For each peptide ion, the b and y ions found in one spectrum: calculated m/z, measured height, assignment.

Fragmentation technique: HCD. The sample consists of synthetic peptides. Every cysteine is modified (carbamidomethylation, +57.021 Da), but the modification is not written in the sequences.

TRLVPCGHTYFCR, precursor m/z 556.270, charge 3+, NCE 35
<pre>
- 175.119	623 y1
- 186.124	81 b3++
- 258.156	108 b2
- 335.150	89 y2
- 371.240	171 b3
- 442.198	192 y6++
- 461.240	323 b8++
- 470.309	940 b4
- 482.218	239 y3
- 511.764	230 b9++
- 593.295	105 b10++
- 599.250	340 y9++
- 645.281	817 y4
- 746.329	999 y5
- 783.377	73 y12++
- 784.413	581 b7
- 883.388	135 y6
- 940.409	173 y7
</pre>

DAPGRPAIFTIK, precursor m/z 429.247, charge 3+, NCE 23
<pre>
- 147.113	51 y1
- 187.071	126 b2
- 254.660	5 y4++
- 260.197	20 y2
- 501.808	93 y9++
- 508.313	14 y4
- 550.335	999 y10++
- 789.487	4 y7
</pre>

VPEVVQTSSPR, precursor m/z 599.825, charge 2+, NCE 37
<pre>
- 175.119	45 y1
- 197.128	199 b2
- 272.172	87 y2
- 326.171	851 b3
- 359.204	71 y3
- 425.239	234 b4
- 446.236	145 y4
- 524.308	23 b5
- 547.283	391 y5
- 550.291	314 y10++
- 675.342	807 y6
- 774.410	999 y7
- 873.479	781 y8
- 1002.521	654 y9
- 1099.574	201 y10
</pre>

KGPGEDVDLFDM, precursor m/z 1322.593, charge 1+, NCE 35
<pre>
- 186.124	17 b2
- 265.085	20 y2
- 283.176	23 b3
- 340.198	43 b4
- 412.154	20 y3
- 469.241	341 b5
- 584.267	793 b6
- 683.336	497 b7
- 798.363	999 b8
- 911.447	409 b9
- 1058.515	255 b10
- 1137.477	180 y10
- 1173.542	366 b11
- 1194.498	136 y11
</pre>

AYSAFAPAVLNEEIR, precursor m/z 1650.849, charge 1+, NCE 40
<pre>
- 175.119	976 y1
- 235.108	309 b2
- 288.203	999 y2
- 322.140	383 b3
- 393.177	147 b4
- 417.246	271 y3
- 540.245	206 b5
- 546.288	118 y4
- 611.282	168 b6
- 660.331	142 y5
- 773.415	179 y6
- 1040.573	268 y9
- 1111.611	86 y10
</pre>

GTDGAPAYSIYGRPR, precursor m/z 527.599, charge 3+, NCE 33
<pre>
- 159.076	71 b2
- 175.119	15 y1
- 272.172	31 y2
- 274.103	24 b3
- 324.682	3 y5++
- 331.125	14 b4
- 381.224	5 y6++
- 402.162	22 b5
- 424.741	16 y7++
- 428.273	3 y3
- 485.294	17 y4
- 506.272	60 y8++
- 541.791	61 y9++
- 590.317	999 y10++
- 625.836	75 y11++
- 648.358	31 y5
- 654.346	377 y12++
- 711.860	380 y13++
- 761.442	12 y6
- 848.474	25 y7
- 1011.537	15 y8
- 1082.574	10 y9
- 1179.627	5 y10
</pre>

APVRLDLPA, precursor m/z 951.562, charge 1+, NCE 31
<pre>
- 187.108	35 y2
- 424.267	109 b4
- 537.351	33 b5
- 652.378	999 b6
- 765.462	280 b7
- 880.525	144 y8
</pre>

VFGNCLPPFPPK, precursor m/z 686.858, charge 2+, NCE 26
<pre>
- 147.113	20 y1
- 244.166	79 y2
- 247.144	223 b2
- 304.166	50 b3
- 341.218	797 y3
- 418.208	70 b4
- 478.257	10 y8++
- 488.287	13 y4
- 535.279	19 y9++
- 563.789	26 y10++
- 578.239	46 b5
- 585.340	48 y5
- 637.324	137 y11++
- 682.392	999 y6
- 691.323	92 b6
- 788.376	11 b7
- 795.476	208 y7
- 955.507	158 y8
- 1032.497	230 b9
- 1069.550	74 y9
- 1126.571	575 y10
- 1129.550	10 b10
- 1273.640	28 y11
</pre>

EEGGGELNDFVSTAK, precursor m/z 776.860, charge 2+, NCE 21
<pre>
- 147.113	165 y1
- 218.150	150 y2
- 259.092	305 b2
- 316.114	58 b3
- 319.198	192 y3
- 373.135	55 b4
- 406.230	925 y4
- 430.157	44 b5
- 505.298	263 y5
- 559.199	158 b6
- 562.285	22 y10++
- 590.796	55 y11++
- 619.307	77 y12++
- 647.817	738 y13++
- 672.284	126 b7
- 712.339	94 y14++
- 767.393	480 y7
- 786.326	36 b8
- 881.436	999 y8
- 994.520	756 y9
- 1048.422	36 b10
- 1123.563	173 y10
- 1147.490	75 b11
- 1180.584	168 y11
- 1237.606	108 y12
- 1294.627	374 y13
</pre>

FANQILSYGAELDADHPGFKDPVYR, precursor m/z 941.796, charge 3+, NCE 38
<pre>
- 175.119	161 y1
- 219.113	118 b2
- 333.156	115 b3
- 338.182	35 y2
- 461.214	94 b4
- 534.303	999 y4
- 539.788	32 y9++
- 574.298	34 b5
- 608.317	29 y10++
- 649.330	34 y5
- 701.349	27 y12++
- 777.425	27 y6
- 924.494	29 y7
- 981.515	48 y8
- 1078.568	231 y9
- 1215.627	80 y10
- 1330.654	20 y11
- 1401.691	23 y12
- 1516.718	21 y13
- 1629.802	27 y14
</pre>